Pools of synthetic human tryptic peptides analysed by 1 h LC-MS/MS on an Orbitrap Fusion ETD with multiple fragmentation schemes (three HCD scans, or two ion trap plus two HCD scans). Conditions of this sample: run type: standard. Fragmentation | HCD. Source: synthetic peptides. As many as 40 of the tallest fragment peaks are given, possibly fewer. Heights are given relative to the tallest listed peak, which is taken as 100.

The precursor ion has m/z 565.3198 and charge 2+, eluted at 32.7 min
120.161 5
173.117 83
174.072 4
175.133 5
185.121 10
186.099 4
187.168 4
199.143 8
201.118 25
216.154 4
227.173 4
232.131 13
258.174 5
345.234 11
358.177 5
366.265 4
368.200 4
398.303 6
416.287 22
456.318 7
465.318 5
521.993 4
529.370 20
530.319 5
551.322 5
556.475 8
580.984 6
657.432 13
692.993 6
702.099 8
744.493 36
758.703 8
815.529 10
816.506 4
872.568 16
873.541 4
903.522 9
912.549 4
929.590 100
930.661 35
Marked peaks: 368.200 is b5-H2O
Peptide matches:
1) SLGGASQLALGR, weak
Neutral mass: 1128.625 Da